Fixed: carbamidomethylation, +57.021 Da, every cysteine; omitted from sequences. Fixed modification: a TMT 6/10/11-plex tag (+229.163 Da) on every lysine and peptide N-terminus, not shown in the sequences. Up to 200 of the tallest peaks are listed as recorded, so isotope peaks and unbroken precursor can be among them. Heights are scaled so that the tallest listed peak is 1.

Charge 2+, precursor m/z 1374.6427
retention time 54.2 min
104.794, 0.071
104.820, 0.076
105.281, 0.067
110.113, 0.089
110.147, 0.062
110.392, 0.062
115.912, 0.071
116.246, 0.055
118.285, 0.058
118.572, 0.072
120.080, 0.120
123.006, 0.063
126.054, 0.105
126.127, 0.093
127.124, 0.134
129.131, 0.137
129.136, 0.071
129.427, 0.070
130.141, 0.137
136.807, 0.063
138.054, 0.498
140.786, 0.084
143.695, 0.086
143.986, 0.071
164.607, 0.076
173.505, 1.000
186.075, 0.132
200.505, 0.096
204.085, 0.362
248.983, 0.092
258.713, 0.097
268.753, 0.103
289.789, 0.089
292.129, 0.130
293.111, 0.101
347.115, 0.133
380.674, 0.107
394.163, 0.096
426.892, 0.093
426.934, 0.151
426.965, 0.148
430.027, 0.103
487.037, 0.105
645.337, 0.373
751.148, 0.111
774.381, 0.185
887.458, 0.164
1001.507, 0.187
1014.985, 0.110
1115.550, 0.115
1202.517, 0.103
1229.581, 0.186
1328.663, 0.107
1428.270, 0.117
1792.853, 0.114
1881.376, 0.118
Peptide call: NSVDELNNNVEAVSQTSSSSFQY
Estimated confidence: 90%
Close rivals: none close
Formula: C112[13C]4H179N30[15N]O46
Calculated monoisotopic mass: 2747.2725 Da
Matched intensity: 31%
Bond coverage: 7 of 22
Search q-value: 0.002
Termini: one end was not made by the enzyme
Order not shown by the fragments: N1-D4, E11-Y23
Explained peaks: imm F (120.080) | reporter ion (126.127) | reporter ion (127.124) | reporter ion (129.131) | reporter ion (129.136) | reporter ion (130.141) | y2-H2O (292.129) | y2-NH3 (293.111) | b4 (645.337) | b5 (774.381) | b6 (887.458) | b7 (1001.507) | b8 (1115.550) | y11-H2O (1202.517) | b9 (1229.581) | b10 (1328.663)

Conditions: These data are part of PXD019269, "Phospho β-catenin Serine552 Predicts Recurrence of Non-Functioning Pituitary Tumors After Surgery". This one is from Homo sapiens. The sample: material: pituitary tumour tissue; clinical group: non-functioning pituitary tumour; extract: TiO2 phosphopeptide enrichment; tmt channels: non-invasive/non-recurrent (126), invasive (127, 129), recurrent (130); fraction: bRPLC fraction 10. Proteins were proteolysed with trypsin. Acquired on LTQ Orbitrap with HCD.